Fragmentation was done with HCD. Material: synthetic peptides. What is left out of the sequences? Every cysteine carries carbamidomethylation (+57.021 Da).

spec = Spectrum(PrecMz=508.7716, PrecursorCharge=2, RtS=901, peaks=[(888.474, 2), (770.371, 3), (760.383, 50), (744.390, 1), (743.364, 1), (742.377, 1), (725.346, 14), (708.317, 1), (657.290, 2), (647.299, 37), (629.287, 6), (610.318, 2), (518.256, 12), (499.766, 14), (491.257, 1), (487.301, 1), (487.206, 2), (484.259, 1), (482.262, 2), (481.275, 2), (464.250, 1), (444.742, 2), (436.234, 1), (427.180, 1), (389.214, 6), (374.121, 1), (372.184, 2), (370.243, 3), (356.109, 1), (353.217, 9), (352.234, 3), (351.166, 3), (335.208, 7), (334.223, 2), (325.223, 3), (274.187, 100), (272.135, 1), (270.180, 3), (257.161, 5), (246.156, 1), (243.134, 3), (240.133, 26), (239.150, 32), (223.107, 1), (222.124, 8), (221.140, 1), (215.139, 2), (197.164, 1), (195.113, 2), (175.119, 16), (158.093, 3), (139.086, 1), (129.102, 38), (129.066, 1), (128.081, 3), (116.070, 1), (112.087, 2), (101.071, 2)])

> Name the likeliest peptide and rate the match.
QKIEEDVR (confidence 0.99)

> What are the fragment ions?
a1 = 101.07; imm(R-NH3) = 112.09; y1-NH3 = 158.09; y1 = 175.12; internal-IE-CO = 215.14; b2-H2O = 239.15; b2-NH3 = 240.13; internal-IE = 243.13; b2 = 257.16; y2 = 274.19; b3-H2O = 352.23; b3-NH3 = 353.22; internal-EED-H2O = 356.11; b3 = 370.24; b6 2+ = 372.18; internal-EED = 374.12; y3 = 389.21; y7-NH3 2+ = 436.23; y7 2+ = 444.74; b4-H2O = 481.28; b4-NH3 = 482.26; internal-IEED = 487.21; precursor-H2O 2+ = 499.77; y4 = 518.26; b5-H2O = 610.32; y5-H2O = 629.29; y5 = 647.30; b6-H2O = 725.35; y6-H2O = 742.38; y6 = 760.38; y7 = 888.47

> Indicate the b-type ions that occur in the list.
b2, b3 and b6.

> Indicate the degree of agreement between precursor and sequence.
Calculated m/z 508.7722 implies an error of -1.2 ppm.

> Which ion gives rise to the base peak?
Peak at m/z 274.187, assigned y2: the last 2 residues (VR), charge 1+.